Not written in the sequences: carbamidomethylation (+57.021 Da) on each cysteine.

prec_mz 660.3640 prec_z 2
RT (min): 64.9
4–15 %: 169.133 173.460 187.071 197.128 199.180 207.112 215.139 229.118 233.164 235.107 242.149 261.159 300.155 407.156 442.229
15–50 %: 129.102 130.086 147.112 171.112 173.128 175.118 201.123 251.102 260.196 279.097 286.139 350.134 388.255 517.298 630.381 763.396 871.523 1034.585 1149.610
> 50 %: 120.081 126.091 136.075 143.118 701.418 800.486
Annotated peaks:
a2 143.118
Y immonium 136.075
y7 701.418
y8 800.486
b3 286.139
y9 871.523
b2 171.112
int. DY-CO 251.102
y4 388.255
y1-H2O 129.102
y1 147.112
y6 630.381
int. ID-CO 201.123
y11 1149.610
int. DYA 350.134
y5 517.298
int. DY 279.097
y2 260.196
y1-NH3 130.086
y10 1034.585
int. YA 235.107
int. ID 229.118
int. AVA 242.149
int. LEG 300.155
int. YA-CO 207.112
int. EG 187.071
Possible peptides:
  GIDYAVALEGALK, 0.99
Precursor mass error: +0.1 ppm | Explained intensity: 74% | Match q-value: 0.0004

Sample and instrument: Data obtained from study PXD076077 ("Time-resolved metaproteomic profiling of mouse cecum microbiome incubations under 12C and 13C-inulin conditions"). The peptides result from digestion with trypsin. The peptide ions were fragmented by HCD; the mass spectrometer was Orbitrap Fusion.